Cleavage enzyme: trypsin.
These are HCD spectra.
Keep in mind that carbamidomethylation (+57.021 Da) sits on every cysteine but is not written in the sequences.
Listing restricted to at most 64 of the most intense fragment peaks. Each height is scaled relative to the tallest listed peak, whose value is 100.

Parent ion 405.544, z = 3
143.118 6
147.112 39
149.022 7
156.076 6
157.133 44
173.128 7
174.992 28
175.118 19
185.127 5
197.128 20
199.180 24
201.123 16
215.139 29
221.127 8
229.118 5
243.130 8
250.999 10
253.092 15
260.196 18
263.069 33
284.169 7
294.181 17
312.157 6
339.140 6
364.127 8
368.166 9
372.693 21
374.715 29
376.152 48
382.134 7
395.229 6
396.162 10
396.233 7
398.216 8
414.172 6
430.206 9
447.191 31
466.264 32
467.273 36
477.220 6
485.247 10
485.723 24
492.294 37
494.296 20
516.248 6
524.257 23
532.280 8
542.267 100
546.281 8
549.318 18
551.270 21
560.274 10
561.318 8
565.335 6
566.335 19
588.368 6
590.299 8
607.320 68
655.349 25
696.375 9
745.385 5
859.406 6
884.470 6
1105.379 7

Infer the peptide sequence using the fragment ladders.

For precursor m/z 405.544 and charge 3+: neutral mass 1213.610 Da.

Stepping through the y ions from the C-terminus, beginning from water plus a proton (19.018):
y1 147.112: +128.094 = K
y2 284.169: +137.057 = H
y ion 398.216: +114.047 = possibly N, or G + G
y ion 485.247: +87.031 = S
y ion 542.267: +57.020 = G
y ion 655.349: +113.082 = L/I
Last y ion to MH+: 559.27 = unidentified residues

In the b series, reading runs from the N-terminus and begins at a proton (1.007):
b2 185.127: +184.120 = a gap (could be A + L/I, in either order)
b4 447.191: +262.064 = a gap (could be D + M(+15.99), or M + M, in either order)
b5 560.274: +113.083 = L/I

That gives [184.120 Da][262.064 Da]LLGS[114.047 Da]HK; these steps do not settle the rest. Each L may be isoleucine.

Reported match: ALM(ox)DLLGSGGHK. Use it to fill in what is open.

- AL: calculated 184.121, observed 184.120
- M(ox)D: calculated 262.062, observed 262.064
- GG: calculated 114.043, observed 114.047
The peptide's calculated mass is 1213.613 Da.

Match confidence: very strong
Ions assigned:
y6: 542.267
int. LM(ox)D: 376.152
a2: 157.133
y1: 147.112
b4: 447.191
y7: 655.349
y6-H2O: 524.257
b5: 560.274
y5: 485.247
y5++: 243.130
y4: 398.216
a5: 532.280
y2: 284.169
int. SGGH: 339.140
b2: 185.127